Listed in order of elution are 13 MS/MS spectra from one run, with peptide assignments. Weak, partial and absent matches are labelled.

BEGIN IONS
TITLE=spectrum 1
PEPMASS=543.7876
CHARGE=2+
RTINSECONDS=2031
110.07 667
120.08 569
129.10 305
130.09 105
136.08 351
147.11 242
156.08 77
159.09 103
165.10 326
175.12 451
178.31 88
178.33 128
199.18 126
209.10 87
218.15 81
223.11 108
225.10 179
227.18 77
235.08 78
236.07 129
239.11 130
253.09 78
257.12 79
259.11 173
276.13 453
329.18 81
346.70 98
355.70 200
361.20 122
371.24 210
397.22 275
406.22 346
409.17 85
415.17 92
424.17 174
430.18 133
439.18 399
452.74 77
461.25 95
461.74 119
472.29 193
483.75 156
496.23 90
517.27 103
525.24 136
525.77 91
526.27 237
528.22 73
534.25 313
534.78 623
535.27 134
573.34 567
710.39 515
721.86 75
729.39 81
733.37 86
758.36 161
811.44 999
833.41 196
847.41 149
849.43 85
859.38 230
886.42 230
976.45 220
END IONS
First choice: FQTHTTPVR
Certainty: high, 99%
Runners-up: none
Fragment matches:
811.44,y7+
110.07,immonium H
534.78,prec-H2O++
120.08,immonium F
573.34,y5+
710.39,y6+
276.13,b2+
175.12,y1+
406.22,y7++
397.22,y7-H2O++
371.24,y3+
355.70,y6++
472.29,y4+
259.11,b2-NH3+
239.11,int TH
461.74,y8-NH3++
346.70,y6-H2O++
461.25,y8-H2O++
496.23,b4-H2O+

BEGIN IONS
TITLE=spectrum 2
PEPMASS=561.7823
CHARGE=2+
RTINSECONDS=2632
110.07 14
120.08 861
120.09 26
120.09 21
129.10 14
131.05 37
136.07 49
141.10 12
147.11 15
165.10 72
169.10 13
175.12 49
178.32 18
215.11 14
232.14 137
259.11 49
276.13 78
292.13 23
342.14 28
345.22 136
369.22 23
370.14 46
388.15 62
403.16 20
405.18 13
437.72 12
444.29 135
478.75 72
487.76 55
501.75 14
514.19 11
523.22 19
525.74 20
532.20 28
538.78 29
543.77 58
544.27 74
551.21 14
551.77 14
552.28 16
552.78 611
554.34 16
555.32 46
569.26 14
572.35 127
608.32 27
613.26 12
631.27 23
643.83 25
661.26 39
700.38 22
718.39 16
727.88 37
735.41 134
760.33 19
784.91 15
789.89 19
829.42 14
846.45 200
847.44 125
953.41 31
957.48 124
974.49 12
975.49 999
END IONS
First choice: none found

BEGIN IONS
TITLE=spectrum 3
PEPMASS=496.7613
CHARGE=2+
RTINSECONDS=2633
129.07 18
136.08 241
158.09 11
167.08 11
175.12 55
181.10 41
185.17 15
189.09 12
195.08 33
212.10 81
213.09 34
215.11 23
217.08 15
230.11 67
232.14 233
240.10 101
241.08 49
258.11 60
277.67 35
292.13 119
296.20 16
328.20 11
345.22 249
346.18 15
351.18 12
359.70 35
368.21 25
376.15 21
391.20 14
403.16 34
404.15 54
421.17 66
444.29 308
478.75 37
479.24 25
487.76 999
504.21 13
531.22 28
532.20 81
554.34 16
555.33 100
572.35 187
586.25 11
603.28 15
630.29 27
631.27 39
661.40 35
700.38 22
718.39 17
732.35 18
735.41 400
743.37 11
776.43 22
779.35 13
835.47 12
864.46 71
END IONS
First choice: QEYQVIGR
Certainty: high, 99%
Runners-up: none
Fragment matches:
487.76,prec-H2O++
735.41,y6+
444.29,y4+
345.22,y3+
136.08,immonium Y
232.14,y2+
572.35,y5+
292.13,int YQ
240.10,b2-H2O+
555.33,y5-NH3+
532.20,b4-NH3+
864.46,y7+
230.11,a2+
421.17,b3+
258.11,b2+
175.12,y1+
404.15,b3-NH3+
241.08,b2-NH3+
631.27,b5-NH3+
359.70,y6-NH3++
403.16,b3-H2O+
531.22,b4-H2O+
630.29,b5-H2O+
368.21,y6++
215.11,y2-NH3+
718.39,y6-NH3+
391.20,int YQV
158.09,y1-NH3+
743.37,b6-H2O+
328.20,y3-NH3+

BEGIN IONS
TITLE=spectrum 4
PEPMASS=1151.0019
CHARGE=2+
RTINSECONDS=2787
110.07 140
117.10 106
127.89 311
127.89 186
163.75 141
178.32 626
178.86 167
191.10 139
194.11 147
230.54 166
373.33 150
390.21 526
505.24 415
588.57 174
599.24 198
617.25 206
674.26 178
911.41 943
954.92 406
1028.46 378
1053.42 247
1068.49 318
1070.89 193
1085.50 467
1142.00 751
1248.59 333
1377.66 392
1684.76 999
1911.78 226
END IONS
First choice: MNFSHGSYEYH[Oxidation]QSVIDNTR
Certainty: medium, 70%
Runners-up: none
Fragment matches:
1684.76,y14+
911.41,y15++
1142.00,prec-H2O++
390.21,y3+
1085.50,y18++
505.24,y4+
954.92,y16++
1377.66,y11+
1028.46,y17++
1248.59,y10+
1068.49,y9-NH3+
1053.42,b9+
1911.78,b16+
617.25,b5+
599.24,b5-H2O+
674.26,b6+
110.07,immonium H

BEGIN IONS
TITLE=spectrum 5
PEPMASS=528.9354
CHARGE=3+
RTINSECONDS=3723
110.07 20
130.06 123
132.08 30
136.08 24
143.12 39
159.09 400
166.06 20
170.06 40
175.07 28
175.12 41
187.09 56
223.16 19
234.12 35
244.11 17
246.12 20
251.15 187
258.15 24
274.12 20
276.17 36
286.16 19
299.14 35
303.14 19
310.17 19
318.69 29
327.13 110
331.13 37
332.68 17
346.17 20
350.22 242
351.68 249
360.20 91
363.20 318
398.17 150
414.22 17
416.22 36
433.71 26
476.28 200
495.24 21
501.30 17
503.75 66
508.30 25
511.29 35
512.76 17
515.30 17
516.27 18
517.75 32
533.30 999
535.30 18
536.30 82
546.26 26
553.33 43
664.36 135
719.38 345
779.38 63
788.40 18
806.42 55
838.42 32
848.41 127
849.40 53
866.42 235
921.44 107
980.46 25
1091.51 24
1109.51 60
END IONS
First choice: LHVWQN[Deamidated]SWGLSTR
Certainty: high, 99%
Runners-up: none
Fragment matches:
533.30,y5+
159.09,immonium W
719.38,y6+
363.20,y3+
351.68,y6-NH3++
350.22,b3+
866.42,b7+
476.28,y4+
251.15,b2+
664.36,b5+
848.41,b7-H2O+
921.44,y8+
360.20,y6++
536.30,b4+
779.38,b6+
1109.51,b9+
806.42,y7+
849.40,b7-NH3+
175.12,y1+
331.13,int QN[Deamidated]S
276.17,y2+
838.42,a7+
517.75,b8-H2O++
433.71,b7++
546.26,b9-H2O++
508.30,a4+
1091.51,b9-H2O+
110.07,immonium H
346.17,y3-NH3+
246.12,int SW-CO
274.12,int SW
223.16,a2+
286.16,int VW
788.40,y7-H2O+
332.68,b5++
244.11,int WG
414.22,int VWQ
515.30,y5-H2O+

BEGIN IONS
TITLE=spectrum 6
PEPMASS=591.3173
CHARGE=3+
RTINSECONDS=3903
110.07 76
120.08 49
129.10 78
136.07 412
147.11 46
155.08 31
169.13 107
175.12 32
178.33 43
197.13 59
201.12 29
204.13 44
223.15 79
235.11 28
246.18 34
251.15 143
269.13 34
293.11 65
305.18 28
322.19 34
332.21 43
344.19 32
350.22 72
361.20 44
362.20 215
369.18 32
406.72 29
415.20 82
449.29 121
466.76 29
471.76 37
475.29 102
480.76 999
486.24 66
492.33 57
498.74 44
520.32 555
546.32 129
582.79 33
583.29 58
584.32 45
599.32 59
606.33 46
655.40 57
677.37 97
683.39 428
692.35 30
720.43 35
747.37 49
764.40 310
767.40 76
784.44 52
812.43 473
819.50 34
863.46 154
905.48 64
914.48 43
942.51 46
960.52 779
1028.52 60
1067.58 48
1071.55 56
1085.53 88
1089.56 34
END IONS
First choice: HIVVAYEPVW[Dioxidation]AIGTGK
Certainty: fairly high, 90%
Runners-up: none
Fragment matches:
480.76,y9++
960.52,y9+
520.32,b5+
812.43,b7+
683.39,b6+
136.07,immonium Y
764.40,y7+
362.20,y4+
863.46,y8+
251.15,b2+
546.32,y6+
449.29,b4+
169.13,int PV-CO
475.29,y5+
415.20,int PVW[Dioxidation]
223.15,a2+
129.10,y1-H2O+
110.07,immonium H
350.22,b3+
486.24,int PVW[Dioxidation]A
293.11,int YE
197.13,int PV
599.32,int PVW[Dioxidation]AI
655.40,a6+
492.33,a5+
1071.55,y10-H2O+
784.44,a7+
747.37,y7-NH3+
942.51,y9-H2O+
147.11,y1+
204.13,y2+
332.21,b3-H2O+
471.76,y9-H2O++
1089.56,y10+
344.19,y4-H2O+
406.72,b7++
305.18,y3+
235.11,int AY

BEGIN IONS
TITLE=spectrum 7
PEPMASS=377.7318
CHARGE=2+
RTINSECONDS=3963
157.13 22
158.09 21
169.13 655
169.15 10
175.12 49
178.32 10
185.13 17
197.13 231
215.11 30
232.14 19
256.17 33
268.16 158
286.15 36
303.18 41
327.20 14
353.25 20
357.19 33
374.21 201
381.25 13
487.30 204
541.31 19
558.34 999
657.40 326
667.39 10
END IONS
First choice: PVAIAAGR
Certainty: high, 99%
Runners-up: none
Fragment matches:
558.34,y6+
169.13,a2+
657.40,y7+
197.13,b2+
487.30,y5+
374.21,y4+
268.16,b3+
175.12,y1+
303.18,y3+
286.15,y3-NH3+
256.17,int AIA
357.19,y4-NH3+
215.11,y2-NH3+
157.13,int AI-CO
158.09,y1-NH3+
353.25,a4+
541.31,y6-NH3+
232.14,y2+
185.13,int AI
327.20,int AIAA
381.25,b4+

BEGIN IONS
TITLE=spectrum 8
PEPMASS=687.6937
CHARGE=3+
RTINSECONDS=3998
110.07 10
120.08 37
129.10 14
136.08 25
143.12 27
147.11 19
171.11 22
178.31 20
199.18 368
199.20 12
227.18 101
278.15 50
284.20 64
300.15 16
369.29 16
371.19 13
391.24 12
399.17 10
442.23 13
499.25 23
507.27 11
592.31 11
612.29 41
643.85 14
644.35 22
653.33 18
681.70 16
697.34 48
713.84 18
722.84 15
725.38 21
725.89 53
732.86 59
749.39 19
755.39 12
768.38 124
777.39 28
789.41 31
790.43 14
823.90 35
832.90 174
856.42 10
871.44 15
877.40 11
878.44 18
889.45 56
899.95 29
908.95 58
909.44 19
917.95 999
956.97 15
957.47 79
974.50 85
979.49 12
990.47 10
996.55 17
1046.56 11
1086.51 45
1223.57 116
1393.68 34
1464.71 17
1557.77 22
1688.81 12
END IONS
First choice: LIGLEAAGIHETTYNSIMK
Certainty: high, 99%
Runners-up: none
Fragment matches:
917.95,y17++
199.18,a2+
832.90,y15++
768.38,y14++
1223.57,y10+
227.18,b2+
974.50,y18++
957.47,y8+
284.20,b3+
732.86,y13++
908.95,y17-H2O++
889.45,y16++
278.15,y2+
697.34,y12++
1086.51,y9+
612.29,y10++
823.90,y15-H2O++
1393.68,y12+
143.12,int IG-CO
136.08,immonium Y
171.11,int IG
147.11,y1+
909.44,y17-NH3++
1464.71,y13+
681.70,prec-H2O+++
300.15,int GLE
129.10,y1-H2O+
371.19,int GLEA
391.24,y3+
592.31,y5+
856.42,y7+
110.07,immonium H

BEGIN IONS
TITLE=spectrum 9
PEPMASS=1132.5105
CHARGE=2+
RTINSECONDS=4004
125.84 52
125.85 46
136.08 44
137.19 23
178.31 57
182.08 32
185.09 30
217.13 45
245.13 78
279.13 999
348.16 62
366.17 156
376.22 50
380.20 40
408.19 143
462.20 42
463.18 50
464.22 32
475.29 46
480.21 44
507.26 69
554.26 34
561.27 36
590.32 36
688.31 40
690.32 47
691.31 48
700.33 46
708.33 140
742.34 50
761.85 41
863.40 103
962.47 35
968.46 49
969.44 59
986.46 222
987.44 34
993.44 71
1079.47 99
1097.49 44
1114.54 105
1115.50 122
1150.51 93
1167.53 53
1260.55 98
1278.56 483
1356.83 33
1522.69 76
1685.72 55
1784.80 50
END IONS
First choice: YPTAGSSAQSEAQPFYVNSPY
Certainty: high, 98%
Runners-up: none
Fragment matches:
279.13,y2+
1278.56,b13+
986.46,y8+
366.17,y3+
408.19,int PFY
708.33,int PFYVNS
1114.54,y9+
863.40,b9+
1079.47,b11+
1260.55,b13-H2O+
1150.51,b12+
245.13,int PF
1522.69,b15+
507.26,int PFYV
348.16,y3-H2O+
969.44,y8-NH3+
1685.72,b16+
1167.53,y10-H2O+
742.34,y6+
1784.80,b17+
463.18,y4-NH3+
968.46,y8-H2O+
217.13,int PF-CO
1097.49,y9-NH3+
136.08,immonium Y
480.21,y4+
462.20,y4-H2O+
561.27,y5-H2O+
182.08,y1+
464.22,int YVNS
185.09,int SP

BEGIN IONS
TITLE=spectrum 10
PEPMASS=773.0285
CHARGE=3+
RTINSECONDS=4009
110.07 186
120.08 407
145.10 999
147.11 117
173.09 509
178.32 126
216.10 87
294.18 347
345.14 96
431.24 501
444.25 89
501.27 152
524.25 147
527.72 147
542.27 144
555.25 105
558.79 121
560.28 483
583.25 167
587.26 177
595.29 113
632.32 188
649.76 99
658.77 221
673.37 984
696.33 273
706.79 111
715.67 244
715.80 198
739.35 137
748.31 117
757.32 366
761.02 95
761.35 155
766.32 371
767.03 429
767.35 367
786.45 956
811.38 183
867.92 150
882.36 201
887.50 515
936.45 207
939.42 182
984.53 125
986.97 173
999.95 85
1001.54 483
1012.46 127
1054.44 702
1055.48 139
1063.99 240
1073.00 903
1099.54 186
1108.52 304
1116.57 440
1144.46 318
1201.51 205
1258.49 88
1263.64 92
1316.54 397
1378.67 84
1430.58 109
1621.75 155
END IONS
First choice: TAGDTHLGGEDFDNTLLEHFK
Certainty: high, 99%
Runners-up: none
Fragment matches:
145.10,a2+
673.37,y5+
786.45,y6+
1073.00,y19++
1054.44,b11+
887.50,y7+
173.09,b2+
431.24,y3+
1001.54,y8+
560.28,y4+
1116.57,y9+
767.03,prec-H2O+++
120.08,immonium F
1316.54,b13+
766.32,b15++
767.35,prec-NH3+++
757.32,b15-H2O++
294.18,y2+
1108.52,y20++
696.33,b7+
715.67,y19+++
1063.99,y19-H2O++
658.77,b13++
936.45,y16++
1201.51,b12+
715.80,b14++
632.32,y10++
110.07,immonium H
1099.54,y9-NH3+
811.38,y14++
939.42,b10+
986.97,y17++
583.25,b6+
1621.75,y14+
501.27,y8++
867.92,y15++
527.72,b11++
542.27,y4-H2O+
739.35,y20+++
1012.46,b19++
558.79,y9++
147.11,y1+
706.79,b14-H2O++
1430.58,b14+
555.25,a6+
649.76,b13-H2O++
345.14,b4+
1263.64,y10+
444.25,y7++
216.10,int NT
1378.67,y11+

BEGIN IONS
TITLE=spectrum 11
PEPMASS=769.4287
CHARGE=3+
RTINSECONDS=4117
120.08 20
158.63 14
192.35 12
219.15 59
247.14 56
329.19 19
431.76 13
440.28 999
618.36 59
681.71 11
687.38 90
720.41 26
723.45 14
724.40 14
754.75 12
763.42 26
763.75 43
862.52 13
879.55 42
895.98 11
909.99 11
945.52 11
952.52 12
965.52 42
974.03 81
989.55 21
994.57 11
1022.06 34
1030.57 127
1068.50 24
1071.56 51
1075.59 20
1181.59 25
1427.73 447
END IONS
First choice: FVIGATNRPDQIDPALLRPGR
Certainty: fairly high, 90%
Runners-up: none
Fragment matches:
440.28,y8++
1427.73,b13+
1030.57,y19++
687.38,y19+++
974.03,y18++
618.36,y11++
219.15,a2+
247.14,b2+
1071.56,b10+
763.75,prec-NH3+++
965.52,y18-NH3++
879.55,y8+
1022.06,y19-NH3++
720.41,y20+++
763.42,prec-H2O+++
989.55,b18++
120.08,immonium F
329.19,y3+
724.40,y13++
862.52,y8-NH3+
431.76,y8-NH3++
909.99,y16++
945.52,y17++
994.57,y9+

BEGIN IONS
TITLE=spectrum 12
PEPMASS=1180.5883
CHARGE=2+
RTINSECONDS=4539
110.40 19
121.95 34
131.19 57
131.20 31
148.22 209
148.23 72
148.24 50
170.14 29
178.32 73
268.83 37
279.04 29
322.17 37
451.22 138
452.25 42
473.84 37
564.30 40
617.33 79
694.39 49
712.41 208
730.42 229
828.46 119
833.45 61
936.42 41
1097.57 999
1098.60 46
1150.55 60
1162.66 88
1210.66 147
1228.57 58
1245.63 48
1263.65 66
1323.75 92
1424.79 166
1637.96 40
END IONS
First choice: TNADGTYNVTLIPGDGIGPEISR
Certainty: low, 60%
Runners-up: none
Fragment matches:
1097.57,y11+
1424.79,y14+
1210.66,y12+
828.46,y8+
1323.75,y13+
1263.65,b12+
1150.55,b11+
1245.63,b12-H2O+
936.42,b9+

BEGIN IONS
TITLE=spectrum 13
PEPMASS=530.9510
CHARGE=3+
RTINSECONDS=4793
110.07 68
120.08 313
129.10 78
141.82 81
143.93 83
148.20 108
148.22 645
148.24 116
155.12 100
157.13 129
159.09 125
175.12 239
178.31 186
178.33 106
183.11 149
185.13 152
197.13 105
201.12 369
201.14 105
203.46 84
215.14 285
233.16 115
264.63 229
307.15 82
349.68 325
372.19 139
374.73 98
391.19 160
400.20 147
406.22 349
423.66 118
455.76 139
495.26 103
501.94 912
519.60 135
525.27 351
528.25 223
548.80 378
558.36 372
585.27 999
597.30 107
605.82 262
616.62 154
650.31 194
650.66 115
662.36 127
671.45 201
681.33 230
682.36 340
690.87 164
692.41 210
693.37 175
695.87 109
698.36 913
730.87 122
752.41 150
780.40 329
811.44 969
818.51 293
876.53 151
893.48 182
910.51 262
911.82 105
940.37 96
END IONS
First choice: D[Dehydrated]IGLNWVILGHSER
Certainty: fairly high, 90%
Runners-up: none
Fragment matches:
585.27,y5+
811.44,y7+
698.36,y6+
548.80,y9++
525.27,prec-NH3+++
406.22,y7++
682.36,y12-NH3++
780.40,b7+
349.68,y6++
605.82,y10++
910.51,y8+
175.12,y1+
681.33,b6+
264.63,y4++
528.25,y4+
893.48,b8+
690.87,y12++
391.19,y3+
752.41,a7+
183.11,a2+
400.20,int NWV
455.76,y8++
662.36,y11++
159.09,immonium W
597.30,y10-NH3++
495.26,b5+
110.07,immonium H

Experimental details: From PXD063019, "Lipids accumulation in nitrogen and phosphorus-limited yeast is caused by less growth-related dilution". Species in the dataset: Yarrowia lipolytica and Rhodotorula toruloides. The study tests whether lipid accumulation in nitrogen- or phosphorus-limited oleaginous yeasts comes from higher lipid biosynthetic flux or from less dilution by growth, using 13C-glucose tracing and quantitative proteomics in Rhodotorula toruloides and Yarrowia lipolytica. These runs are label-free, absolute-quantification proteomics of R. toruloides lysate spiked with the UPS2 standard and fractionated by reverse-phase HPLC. Recorded for this sample: strain: IFO0880; material: cells; method: label-free data-dependent acquisition, Orbitrap Fusion Lumos. The digest was prepared with trypsin. Fragmentation | HCD.